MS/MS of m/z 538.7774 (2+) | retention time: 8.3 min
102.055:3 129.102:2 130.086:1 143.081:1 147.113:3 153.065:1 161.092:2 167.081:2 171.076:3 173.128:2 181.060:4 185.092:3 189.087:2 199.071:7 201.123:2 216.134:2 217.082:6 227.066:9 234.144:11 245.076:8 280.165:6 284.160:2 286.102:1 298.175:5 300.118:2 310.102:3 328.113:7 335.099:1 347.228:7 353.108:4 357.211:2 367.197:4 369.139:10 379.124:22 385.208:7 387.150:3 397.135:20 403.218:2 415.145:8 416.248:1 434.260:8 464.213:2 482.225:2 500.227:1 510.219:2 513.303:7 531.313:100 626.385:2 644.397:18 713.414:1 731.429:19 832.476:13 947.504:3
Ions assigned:
147.113	y1 +K
234.144	y2 +S
347.228	y3 +L
434.260	y4 +S
531.313	y5 +P
644.397	y6 +L
731.429	y7 +S
832.476	y8 +T
947.504	y9 +D
245.076	b2 +ED
129.102	y1-18
130.086	y1-17
216.134	y2-18
416.248	y4-18
513.303	y5-18
626.385	y6-18
713.414	y7-18
357.211	y7-18^2
227.066	b2-18
328.113	b3-18
415.145	b4-18
102.055	a1
217.082	a2
161.092	int(TS-28)
167.081	int(PS-18)
171.076	int(TS-18)
173.128	int(SL-28)
185.092	int(PS)
189.087	int(TS)
201.123	int(SL)
280.165	int(SLP-18)
298.175	int(SLP)
385.208	int(SLPS)
Peptide: EDTSLPSLSK, 0.99
PTMs: none | Chemical formula: C45H77N11O19 | Monoisotopic mass: 1075.5397 Da | Precursor mass error: +0.5 ppm | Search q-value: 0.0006 | Precursor neutral mass: 1075.540 Da

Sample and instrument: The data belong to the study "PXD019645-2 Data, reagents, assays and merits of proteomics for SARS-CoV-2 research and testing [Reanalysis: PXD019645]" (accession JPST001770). Proteins were cut into peptides with trypsin. Which instrument? Orbitrap Fusion Lumos.